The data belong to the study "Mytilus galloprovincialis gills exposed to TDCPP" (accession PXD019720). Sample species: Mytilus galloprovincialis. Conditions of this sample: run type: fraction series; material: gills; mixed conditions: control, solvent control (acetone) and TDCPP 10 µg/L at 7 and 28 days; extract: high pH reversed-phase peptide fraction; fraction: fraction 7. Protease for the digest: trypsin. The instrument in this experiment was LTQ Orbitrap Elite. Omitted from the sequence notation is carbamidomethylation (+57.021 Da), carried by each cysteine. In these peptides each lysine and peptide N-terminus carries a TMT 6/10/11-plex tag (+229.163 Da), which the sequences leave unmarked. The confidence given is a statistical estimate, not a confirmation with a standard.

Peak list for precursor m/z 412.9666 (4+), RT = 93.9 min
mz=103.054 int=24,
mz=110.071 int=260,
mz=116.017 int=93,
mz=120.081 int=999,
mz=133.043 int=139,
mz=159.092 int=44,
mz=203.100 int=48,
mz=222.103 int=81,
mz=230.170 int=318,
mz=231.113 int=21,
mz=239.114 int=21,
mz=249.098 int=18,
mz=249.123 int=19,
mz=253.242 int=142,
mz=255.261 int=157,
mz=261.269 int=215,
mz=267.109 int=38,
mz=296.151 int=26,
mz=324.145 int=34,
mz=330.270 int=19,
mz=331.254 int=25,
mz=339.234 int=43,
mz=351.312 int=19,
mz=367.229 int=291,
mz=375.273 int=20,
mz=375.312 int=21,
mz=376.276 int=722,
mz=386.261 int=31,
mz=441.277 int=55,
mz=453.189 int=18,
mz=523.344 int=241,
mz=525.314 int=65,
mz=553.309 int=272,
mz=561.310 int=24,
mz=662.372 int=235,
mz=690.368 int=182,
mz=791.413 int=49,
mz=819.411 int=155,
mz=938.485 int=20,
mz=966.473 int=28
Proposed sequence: HWHEFCFK
Est. probability: 0.99
Mods: only the fixed ones | Molecular formula: C73[13C]8H111N17[15N]2O16S | Intensity explained: 81% | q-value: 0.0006
Annotated peaks: {"376.276": "y1", "523.344": "y2", "367.229": "b1", "553.309": "b2", "690.368": "b3", "819.411": "b4", "966.473": "b5", "339.234": "a1", "525.314": "a2", "662.372": "a3", "791.413": "a4", "938.485": "a5", "239.114": "int HE-CO", "249.098": "int HE-H2O", "267.109": "int HE", "296.151": "int WH-CO", "324.145": "int WH", "453.189": "int WHE", "110.071": "imm H", "120.081": "imm F", "133.043": "imm C(cam)", "159.092": "imm W", "230.170": "cleaved tag"}